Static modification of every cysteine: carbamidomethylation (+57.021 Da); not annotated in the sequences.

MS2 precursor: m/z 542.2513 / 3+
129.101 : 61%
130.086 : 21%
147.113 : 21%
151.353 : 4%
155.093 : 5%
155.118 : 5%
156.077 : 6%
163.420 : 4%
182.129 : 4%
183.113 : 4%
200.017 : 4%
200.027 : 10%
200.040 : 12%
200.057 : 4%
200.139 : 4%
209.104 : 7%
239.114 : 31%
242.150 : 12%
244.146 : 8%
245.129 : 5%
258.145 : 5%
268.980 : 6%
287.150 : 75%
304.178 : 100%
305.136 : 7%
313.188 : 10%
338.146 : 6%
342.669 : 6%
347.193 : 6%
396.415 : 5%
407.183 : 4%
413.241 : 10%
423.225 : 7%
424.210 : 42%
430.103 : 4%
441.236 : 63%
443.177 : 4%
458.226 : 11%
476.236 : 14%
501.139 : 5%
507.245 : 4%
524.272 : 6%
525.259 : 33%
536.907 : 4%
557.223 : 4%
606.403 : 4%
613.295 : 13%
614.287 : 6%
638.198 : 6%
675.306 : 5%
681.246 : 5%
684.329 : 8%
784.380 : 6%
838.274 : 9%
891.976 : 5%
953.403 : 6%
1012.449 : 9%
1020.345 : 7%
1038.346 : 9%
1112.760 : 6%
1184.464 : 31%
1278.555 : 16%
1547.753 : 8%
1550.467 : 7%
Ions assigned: 147.113: y1+, 347.193: y3+, 476.236: y4+, 613.295: y5+, 684.329: y6+, 342.669: y6++, 953.403: y9+, 557.223: y10++, 1184.464: y11+, 200.139: b2+, 1012.449: b10+, 1278.555: b12+, 675.306: b13++, 130.086: y1-NH3+, 258.145: y2-H2O+, 458.226: y4-H2O+, 182.129: b2-H2O+, 183.113: b2-NH3+, 313.188: internal ALQ, 338.146: internal AHE, 430.103: internal CN(-17.03)GD
Rank 1: KALQACN(-17.03)GDAHEAEK
Certainty: moderate
Next best: none found
Observed mass: 1623.732 Da

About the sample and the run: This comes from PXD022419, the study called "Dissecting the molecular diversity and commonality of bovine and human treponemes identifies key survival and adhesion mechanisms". Sample details: organism: Treponema phagedenis; material: cell pellet. Proteins were proteolysed with trypsin. Spectrometer: Q Exactive.